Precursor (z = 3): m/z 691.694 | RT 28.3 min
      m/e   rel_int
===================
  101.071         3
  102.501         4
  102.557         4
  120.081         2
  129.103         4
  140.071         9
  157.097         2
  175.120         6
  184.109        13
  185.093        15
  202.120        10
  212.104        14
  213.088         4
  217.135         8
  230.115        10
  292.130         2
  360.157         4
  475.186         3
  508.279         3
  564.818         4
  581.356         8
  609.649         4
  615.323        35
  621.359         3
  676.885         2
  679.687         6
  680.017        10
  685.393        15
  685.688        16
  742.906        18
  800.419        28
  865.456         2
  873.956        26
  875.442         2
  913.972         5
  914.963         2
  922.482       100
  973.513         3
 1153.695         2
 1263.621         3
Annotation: 175.120 -> y1 +R; 581.356 -> y5; 508.279 -> y8²⁺ +YRD; 564.818 -> y9²⁺ +L; 621.359 -> y10²⁺ +L; 685.393 -> y11²⁺ +Q; 742.906 -> y12²⁺ +D; 800.419 -> y13²⁺ +D; 873.956 -> y14²⁺ +F; 922.482 -> y15²⁺ +P; 615.323 -> y15³⁺; 230.115 -> b2 +QT; 676.885 -> y11-NH3²⁺; 913.972 -> y15-NH3²⁺; 212.104 -> b2-H2O; 213.088 -> b2-NH3; 101.071 -> a1; 202.120 -> a2; 685.688 -> parent-H2O³⁺; 360.157 -> internal PFD; 475.186 -> internal PFDD; 120.081 -> imm(F)
Candidates:
- QTPFDDQLLYRDVHAVR, probability 0.99
PTMs: none | Elemental formula: C92H141N27O28 | Share of listed intensity explained: 77% | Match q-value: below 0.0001 | Species: Nitratidesulfovibrio vulgaris | Order taken from the database: Q1-T2, Y10-D12, V13-V16

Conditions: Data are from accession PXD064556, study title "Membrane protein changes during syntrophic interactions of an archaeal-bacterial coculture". Organisms in this study: Nitratidesulfovibrio vulgaris str. Hildenborough and Methanococcus maripaludis S2. Protein digestion was performed with trypsin. Fragment spectra were generated by HCD and measured on Orbitrap Exploris 480.